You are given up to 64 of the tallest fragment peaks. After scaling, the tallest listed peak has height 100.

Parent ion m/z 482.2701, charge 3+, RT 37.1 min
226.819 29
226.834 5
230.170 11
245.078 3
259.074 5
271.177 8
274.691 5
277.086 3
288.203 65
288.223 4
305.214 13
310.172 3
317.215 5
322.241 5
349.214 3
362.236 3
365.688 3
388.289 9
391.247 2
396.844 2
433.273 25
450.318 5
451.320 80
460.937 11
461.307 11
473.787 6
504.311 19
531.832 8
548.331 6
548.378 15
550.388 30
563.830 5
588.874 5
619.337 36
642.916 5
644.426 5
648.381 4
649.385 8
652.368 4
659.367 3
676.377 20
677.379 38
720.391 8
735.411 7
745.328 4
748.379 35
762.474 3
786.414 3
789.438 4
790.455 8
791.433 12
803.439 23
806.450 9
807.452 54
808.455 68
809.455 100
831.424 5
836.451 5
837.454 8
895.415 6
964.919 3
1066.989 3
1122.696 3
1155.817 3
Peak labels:
m/z 451.320: y1 +K[TMTpro]
m/z 550.388: y2 +V
m/z 349.214: y3++ +M[Oxidation]
m/z 433.273: b1 +[TMTpro]-Q
m/z 504.311: b2 +A
m/z 619.337: b3 +D
m/z 748.379: b4 +E
m/z 895.415: b5 +M[Oxidation]
m/z 317.215: y3-CH4SO++
m/z 808.455: y4-H2O
m/z 460.937: parent-CH4SO+++
m/z 245.078: internal DE
m/z 259.074: internal EM[Oxidation]-H2O
m/z 277.086: internal EM[Oxidation]
m/z 305.214: tag ion
Ranking:
1. [TMTpro]-QADEM[Oxidation]VK[TMTpro] (very strong, 99%)
PTMs: a TMTpro tag on the N-terminus, oxidation on M5 and a TMTpro tag on K7
Molecular formula: C49[13C]14H107N11[15N]4O20S
Calculated monoisotopic mass: 1443.7889 Da
Precursor mass error: -0.3 ppm
Explained intensity: 38%
Cleavages seen: 6 of 6
Residues whose order the peaks leave open: none

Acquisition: Peptides were produced with trypsin as the protease. Source instrument: Orbitrap Fusion Lumos.